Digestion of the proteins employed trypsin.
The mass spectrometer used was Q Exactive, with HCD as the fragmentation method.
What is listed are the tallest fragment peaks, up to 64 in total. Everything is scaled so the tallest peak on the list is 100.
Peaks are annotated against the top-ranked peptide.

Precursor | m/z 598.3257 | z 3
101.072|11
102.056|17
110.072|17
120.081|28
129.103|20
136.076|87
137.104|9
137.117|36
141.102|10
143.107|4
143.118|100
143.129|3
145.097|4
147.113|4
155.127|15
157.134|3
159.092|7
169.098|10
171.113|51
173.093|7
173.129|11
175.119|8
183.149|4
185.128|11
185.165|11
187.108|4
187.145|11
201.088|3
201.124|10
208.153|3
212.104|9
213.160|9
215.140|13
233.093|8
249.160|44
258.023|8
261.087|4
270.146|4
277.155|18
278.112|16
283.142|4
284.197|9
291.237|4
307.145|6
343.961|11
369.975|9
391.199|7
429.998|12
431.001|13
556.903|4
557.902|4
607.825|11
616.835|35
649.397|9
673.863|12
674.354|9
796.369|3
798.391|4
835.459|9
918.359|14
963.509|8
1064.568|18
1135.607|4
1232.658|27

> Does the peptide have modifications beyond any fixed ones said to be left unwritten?
Reportable modification: yes; a heavy SILAC label on K15 and a heavy SILAC label on K16.

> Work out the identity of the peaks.
155.127 y1 | 291.237 y2 | 649.397 y5 | 835.459 y7 | 963.509 y8 | 1064.568 y9 | 1135.607 y10 | 1232.658 y11 | 616.835 y11^2+ | 673.863 y12^2+ | 171.113 b2 | 284.197 b3 | 137.117 y1-H2O | 173.129 y3-NH3^2+ | 607.825 y11-H2O^2+ | 143.118 a2 | 141.102 PA-CO internal | 145.097 AT-CO internal | 169.098 PA internal | 173.093 AT internal | 185.165 VI-CO internal | 208.153 AK(+8.01) internal | 212.104 NP internal | 213.160 VI internal | 249.160 IY-CO internal | 270.146 PAT internal | 277.155 IY internal | 278.112 YN internal | 283.142 NPA internal | 391.199 IYN internal | 101.072 Q immonium | 136.076 Y immonium | 159.092 W immonium

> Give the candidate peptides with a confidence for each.
AVIYNPATQADWTAK(+8.01)K(+8.01) (firm, 99%)

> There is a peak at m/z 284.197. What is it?
The ion b3 gives the peak at m/z 284.197; it corresponds to the first 3 residues (AVI), charge 1+.

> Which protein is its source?
Myosin-10 (MYH10, P35580, Homo sapiens), residues 19 to 34.